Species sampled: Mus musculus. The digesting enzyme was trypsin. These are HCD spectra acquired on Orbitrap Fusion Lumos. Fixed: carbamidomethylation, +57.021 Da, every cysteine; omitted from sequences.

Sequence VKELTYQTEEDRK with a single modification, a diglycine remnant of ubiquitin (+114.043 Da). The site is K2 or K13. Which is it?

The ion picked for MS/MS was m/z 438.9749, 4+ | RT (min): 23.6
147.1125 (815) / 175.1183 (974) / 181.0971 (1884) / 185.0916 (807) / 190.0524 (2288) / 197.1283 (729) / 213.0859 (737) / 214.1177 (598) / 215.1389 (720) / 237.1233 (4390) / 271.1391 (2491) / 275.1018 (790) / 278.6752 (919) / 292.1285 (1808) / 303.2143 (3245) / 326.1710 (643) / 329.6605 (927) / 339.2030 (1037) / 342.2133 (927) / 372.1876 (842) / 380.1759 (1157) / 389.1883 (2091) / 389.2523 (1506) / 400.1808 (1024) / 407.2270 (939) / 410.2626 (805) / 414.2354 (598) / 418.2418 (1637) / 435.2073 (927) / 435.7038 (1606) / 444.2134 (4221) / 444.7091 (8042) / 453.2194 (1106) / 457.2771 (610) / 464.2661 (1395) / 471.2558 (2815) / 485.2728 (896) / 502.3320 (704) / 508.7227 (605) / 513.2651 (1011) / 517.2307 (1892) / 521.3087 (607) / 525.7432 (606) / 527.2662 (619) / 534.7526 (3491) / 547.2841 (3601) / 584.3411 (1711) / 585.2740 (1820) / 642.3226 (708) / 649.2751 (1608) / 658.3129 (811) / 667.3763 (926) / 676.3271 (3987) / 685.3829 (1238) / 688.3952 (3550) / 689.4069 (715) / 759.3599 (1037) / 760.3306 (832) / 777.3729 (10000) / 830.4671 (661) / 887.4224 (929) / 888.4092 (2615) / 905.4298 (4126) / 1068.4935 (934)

y5 at 676.3271, y6 at 777.3729 and y7 at 905.4298: consistent with K2, not with K13. Localized to K2: VK[GG]ELTYQTEEDRK.

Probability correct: 99%
Explained peaks: 147.1125 y1; 197.1283 internal LT-18; 215.1389 internal LT; 292.1285 internal YQ; 303.2143 y2; 329.6605 y5-18(2+); 342.2133 b2; 372.1876 internal K[GG]E; 389.1883 y6(2+); 418.2418 y3; 444.2134 y7-18(2+); 444.7091 y7-17(2+); 453.2194 y7(2+); 471.2558 b3; 485.2728 internal K[GG]EL; 525.7432 y8-18(2+); 534.7526 y8(2+); 547.2841 y4; 584.3411 b4; 585.2740 y9(2+); 658.3129 y5-18; 667.3763 b5-18; 676.3271 y5; 685.3829 b5; 759.3599 y6-18; 777.3729 y6; 887.4224 y7-18; 888.4092 y7-17; 905.4298 y7; 1068.4935 y8